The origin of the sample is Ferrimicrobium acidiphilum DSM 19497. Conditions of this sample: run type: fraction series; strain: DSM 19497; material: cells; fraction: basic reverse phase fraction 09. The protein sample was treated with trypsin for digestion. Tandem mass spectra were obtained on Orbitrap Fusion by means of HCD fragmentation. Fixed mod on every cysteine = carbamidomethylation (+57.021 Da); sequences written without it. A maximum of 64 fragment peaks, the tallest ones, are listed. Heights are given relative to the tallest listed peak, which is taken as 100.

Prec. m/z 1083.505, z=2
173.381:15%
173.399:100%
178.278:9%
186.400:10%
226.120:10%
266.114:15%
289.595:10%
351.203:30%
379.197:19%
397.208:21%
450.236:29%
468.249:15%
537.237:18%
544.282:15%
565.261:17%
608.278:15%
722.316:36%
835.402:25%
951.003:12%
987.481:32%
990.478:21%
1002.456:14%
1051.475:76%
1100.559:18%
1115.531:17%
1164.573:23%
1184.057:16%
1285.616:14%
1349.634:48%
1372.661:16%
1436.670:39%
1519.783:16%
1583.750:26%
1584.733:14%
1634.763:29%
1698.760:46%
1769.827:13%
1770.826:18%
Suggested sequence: EGPLADFSGQISEINADQM[+15.9949]K (confidence 0.99)
Elemental formula: C91H144N24O35S | Calculated mass: 2164.9947 Da | Share of listed intensity explained: 70% | Cleavages seen: 12 of 19 | Observed mass: 2164.995 Da
Identified fragments: 1051.475 (y9), 1349.634 (y12), 1698.760 (y15), 1436.670 (y13), 722.316 (y6), 987.481 (y9-64), 1634.763 (y15-64), 450.236 (b5-18), 1583.750 (y14), 835.402 (y7), 1164.573 (y10), 397.208 (b4), 990.478 (y18^2+), 379.197 (b4-18), 537.237 (y4), 1100.559 (y10-64), 1770.826 (y16 M+1), 1115.531 (b11), 565.261 (b6-18), 608.278 (y5), 468.249 (b5), 544.282 (PLADF internal), 266.114 (b3-18), 1002.456 (b10), 1769.827 (y16)